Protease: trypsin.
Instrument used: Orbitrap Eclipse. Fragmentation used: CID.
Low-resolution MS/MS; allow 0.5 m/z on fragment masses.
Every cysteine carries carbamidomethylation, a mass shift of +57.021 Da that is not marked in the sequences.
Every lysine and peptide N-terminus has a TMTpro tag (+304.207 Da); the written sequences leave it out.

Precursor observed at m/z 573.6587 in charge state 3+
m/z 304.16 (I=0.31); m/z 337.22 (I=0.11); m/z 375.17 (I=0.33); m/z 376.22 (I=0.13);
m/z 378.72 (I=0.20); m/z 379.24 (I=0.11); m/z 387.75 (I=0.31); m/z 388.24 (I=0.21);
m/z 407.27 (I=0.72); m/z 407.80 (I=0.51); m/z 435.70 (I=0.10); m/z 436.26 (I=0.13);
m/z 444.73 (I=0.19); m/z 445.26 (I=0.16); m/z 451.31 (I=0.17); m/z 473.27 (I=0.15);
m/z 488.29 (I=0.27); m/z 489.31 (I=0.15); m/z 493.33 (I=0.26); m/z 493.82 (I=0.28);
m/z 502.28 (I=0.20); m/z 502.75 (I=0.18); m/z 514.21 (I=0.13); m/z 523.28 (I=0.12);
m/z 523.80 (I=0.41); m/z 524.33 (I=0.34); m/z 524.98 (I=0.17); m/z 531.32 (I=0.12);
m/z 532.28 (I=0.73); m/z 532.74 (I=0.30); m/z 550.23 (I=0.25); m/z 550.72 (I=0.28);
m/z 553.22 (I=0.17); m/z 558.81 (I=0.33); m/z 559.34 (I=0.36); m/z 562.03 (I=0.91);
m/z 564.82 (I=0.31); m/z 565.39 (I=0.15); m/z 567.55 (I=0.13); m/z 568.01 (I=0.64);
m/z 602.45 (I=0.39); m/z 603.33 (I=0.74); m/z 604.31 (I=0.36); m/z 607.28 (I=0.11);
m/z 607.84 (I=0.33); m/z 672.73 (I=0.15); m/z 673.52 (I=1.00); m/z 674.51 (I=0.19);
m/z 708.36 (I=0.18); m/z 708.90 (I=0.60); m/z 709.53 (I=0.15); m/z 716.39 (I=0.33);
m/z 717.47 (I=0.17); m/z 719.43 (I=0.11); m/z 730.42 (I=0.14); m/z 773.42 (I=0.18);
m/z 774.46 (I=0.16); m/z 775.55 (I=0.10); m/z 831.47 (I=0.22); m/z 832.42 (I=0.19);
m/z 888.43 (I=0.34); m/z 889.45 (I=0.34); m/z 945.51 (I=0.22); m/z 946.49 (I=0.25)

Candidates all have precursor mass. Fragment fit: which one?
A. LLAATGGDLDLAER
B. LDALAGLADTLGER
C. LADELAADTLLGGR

(A)
The counts of b and y ions that match are 16 for A, 3 for B and 3 for C.

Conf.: very high, 99%
Peak identities:
304.16  y(2)
375.17  y(3)
444.73  y(8)(2+) or b(7)(2+)
473.27  y(9)(2+)
488.29  y(4)
493.33  b(8)-H2O(2+)
502.28  b(8)(2+)
523.80  y(10)(2+)
531.32  b(2)
558.81  b(9)(2+)
568.01  prec-H2O(3+)
602.45  b(3)
603.33  y(5)
604.31  y(5) iso1
708.90  b(12)(2+)
716.39  y(6)
717.47  y(6) iso1
773.42  b(13)(2+)
831.47  y(7) or b(6)
888.43  y(8)
945.51  y(9)